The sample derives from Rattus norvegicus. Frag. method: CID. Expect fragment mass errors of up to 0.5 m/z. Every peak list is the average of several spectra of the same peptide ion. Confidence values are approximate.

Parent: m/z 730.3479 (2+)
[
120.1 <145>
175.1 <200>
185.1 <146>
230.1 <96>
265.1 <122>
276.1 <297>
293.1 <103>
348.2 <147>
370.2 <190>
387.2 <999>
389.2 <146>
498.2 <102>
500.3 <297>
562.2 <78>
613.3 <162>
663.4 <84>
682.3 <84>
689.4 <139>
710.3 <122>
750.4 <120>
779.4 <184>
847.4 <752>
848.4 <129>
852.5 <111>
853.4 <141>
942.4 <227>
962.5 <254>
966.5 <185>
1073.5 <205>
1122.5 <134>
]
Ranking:
1) Q(-17.03)LIC(+57.02)DPSYIPDR, 99%
PTMs: cyclisation to pyroglutamate on Q1 and carbamidomethylation on C4 | Source protein: Rab GDP dissociation inhibitor alpha (Gdi1, P50398)
Annotated peaks:
m/z 175.1: y1
m/z 370.2: y3-NH3
m/z 387.2: y3
m/z 498.2: b4
m/z 500.3: y4
m/z 562.2: y9^2
m/z 613.3: b5
m/z 663.4: y5
m/z 682.3: a6
m/z 710.3: b6
m/z 750.4: y6
m/z 779.4: b7-H2O
m/z 847.4: y7
m/z 848.4: y7 13C
m/z 942.4: b8-H2O
m/z 962.5: y8
m/z 1073.5: b9
m/z 1122.5: y9